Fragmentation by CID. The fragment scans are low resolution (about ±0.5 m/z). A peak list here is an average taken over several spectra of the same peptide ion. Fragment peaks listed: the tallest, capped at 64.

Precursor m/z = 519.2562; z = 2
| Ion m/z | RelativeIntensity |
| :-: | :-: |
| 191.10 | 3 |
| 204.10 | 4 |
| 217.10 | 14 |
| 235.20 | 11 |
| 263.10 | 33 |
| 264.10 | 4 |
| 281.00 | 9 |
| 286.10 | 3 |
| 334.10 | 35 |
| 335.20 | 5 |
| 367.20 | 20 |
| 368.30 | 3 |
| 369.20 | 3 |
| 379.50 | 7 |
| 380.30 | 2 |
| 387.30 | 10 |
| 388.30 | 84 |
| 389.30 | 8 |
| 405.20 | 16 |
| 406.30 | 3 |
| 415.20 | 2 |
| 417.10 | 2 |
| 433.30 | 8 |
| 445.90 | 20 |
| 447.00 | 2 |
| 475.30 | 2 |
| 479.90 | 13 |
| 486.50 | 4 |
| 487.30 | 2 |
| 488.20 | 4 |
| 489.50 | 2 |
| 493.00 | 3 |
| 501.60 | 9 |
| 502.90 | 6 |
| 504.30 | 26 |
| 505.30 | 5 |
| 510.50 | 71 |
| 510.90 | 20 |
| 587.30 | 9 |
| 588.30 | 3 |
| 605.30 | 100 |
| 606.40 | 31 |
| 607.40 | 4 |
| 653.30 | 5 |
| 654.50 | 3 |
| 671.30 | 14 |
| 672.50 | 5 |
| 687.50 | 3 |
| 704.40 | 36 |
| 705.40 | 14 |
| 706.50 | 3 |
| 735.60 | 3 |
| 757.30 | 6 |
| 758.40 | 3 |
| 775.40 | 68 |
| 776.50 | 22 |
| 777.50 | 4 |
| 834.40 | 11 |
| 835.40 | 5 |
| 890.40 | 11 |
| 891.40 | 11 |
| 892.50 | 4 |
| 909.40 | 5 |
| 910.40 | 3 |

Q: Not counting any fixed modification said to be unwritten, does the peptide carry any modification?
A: Nope.

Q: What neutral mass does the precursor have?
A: First m/z − 1.00728, then × 2: 1036.498 Da.

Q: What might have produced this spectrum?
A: FDAVTHYGK (prob. 99%)

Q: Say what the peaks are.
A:
y2 204.10
a2 235.20
b2 263.10
b3 334.10
y3 367.20
y3+i 368.30
y7^2 388.30
a4 405.20
b4-18 415.20
b4 433.30
y8^2 445.90
y4 504.30
y4+i 505.30
prec-18^2 510.50
y5-18 587.30
y5 605.30
y5+i 606.40
b6-18 653.30
b6 671.30
y6 704.40
y6+i 705.40
y7-18 757.30
y7 775.40
y7+i 776.50
b7 834.40
b7+i 835.40
y8 890.40
b8 891.40
b8+i 892.50

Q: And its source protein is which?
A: Beta-glucuronidase (uidA, P05804), residues 88 to 96.

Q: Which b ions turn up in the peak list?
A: b2, b3, b4, b6, b7 and b8.

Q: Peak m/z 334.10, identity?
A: You are looking at b3 at m/z 334.10, which corresponds to the first 3 residues (FDA), charge 1+.

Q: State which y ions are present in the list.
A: y2, y3, y4, y5, y6, y7 and y8.